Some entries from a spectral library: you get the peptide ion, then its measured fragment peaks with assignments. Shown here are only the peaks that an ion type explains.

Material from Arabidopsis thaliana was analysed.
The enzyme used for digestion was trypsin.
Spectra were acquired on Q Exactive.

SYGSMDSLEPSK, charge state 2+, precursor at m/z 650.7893
```
147.113/5 = y1
223.107/100 = a2
234.144/6 = y2
251.102/17 = b2
308.123/9 = b3
313.189/4 = y3-H2O
331.197/46 = y3
395.155/3 = b4
442.231/6 = y4-H2O
460.240/6 = y4
573.323/3 = y5
660.355/12 = y6
775.380/22 = y7
906.423/21 = y8
993.457/15 = y9
1032.465/7 = y10-H2O
1050.471/75 = y10
```
Est. probability: 99%

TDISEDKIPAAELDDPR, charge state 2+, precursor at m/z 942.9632
```
175.119/5 = y1
217.082/3 = b2
255.144/2 = y2-NH3
272.171/100 = y2
330.164/3 = b3
399.187/3 = b4-H2O
417.198/2 = b4
445.194/2 = int. DISE
460.203/2 = int. SEDK
546.241/3 = b5
615.303/2 = y5
643.255/2 = b6-H2O
661.266/8 = b6
771.355/2 = b7-H2O
778.380/2 = y14++
789.360/12 = b7
815.387/2 = y7
834.924/9 = y15++
874.449/3 = a8
884.430/9 = b8-H2O
902.444/46 = b8
933.956/7 = p-H2O++
983.476/73 = y9
1096.558/11 = y10
1224.649/7 = y11
1339.673/5 = y12
1613.748/45 = b15
```
Est. probability: 99%

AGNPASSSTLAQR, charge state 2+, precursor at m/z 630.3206
```
141.102/5 = int. PA-CO
169.097/7 = int. PA
175.119/7 = y1
212.103/4 = int. NP
243.111/17 = b3
256.127/5 = int. PAS
303.178/4 = y2
323.134/6 = b4-NH3
340.161/7 = b4
374.214/10 = y3
394.172/13 = b5-NH3
487.297/9 = y4
500.263/21 = y10-H2O++
509.269/100 = y10++
566.289/5 = y11++
588.343/11 = y5
621.804/13 = p-NH3++
675.381/22 = y6
762.408/38 = y7
849.441/80 = y8
920.476/31 = y9
1017.530/62 = y10
```
Est. probability: 99%

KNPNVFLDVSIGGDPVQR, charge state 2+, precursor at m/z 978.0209
```
212.101/16 = int. NP
226.118/11 = b2-NH3
243.145/10 = b2
303.176/13 = y2
311.173/15 = int. PNV
458.242/7 = int. PNVF
499.299/100 = y4
536.287/8 = b5-NH3
553.309/16 = b5
686.354/7 = int. PNVFLD
728.373/28 = y7
813.459/8 = b7
841.459/8 = y8
856.951/47 = y16++
928.482/69 = b8
969.496/31 = p-NH3++
1027.553/37 = b9
1124.552/8 = y11-H2O
1142.583/35 = y11
1255.670/34 = y12
1402.732/66 = y13
1456.735/28 = b14
1712.893/63 = y16
```
Est. probability: 99%

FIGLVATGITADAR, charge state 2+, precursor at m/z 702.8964
```
143.118/3 = int. IG-CO
171.111/5 = int. IG
175.119/5 = y1
233.164/42 = a2
246.155/32 = y2
261.159/17 = b2
270.180/9 = int. GLV
284.196/5 = int. IGL
318.180/42 = b3
341.217/3 = int. GLVA
403.268/22 = a4
431.266/12 = b4
502.340/4 = a5
530.332/4 = b5
533.266/11 = y5
804.419/46 = y8
857.443/6 = y9-H2O
875.456/100 = y9
956.510/6 = y10-H2O
974.524/66 = y10
1087.608/6 = y11
1144.629/63 = y12
```
Est. probability: 99%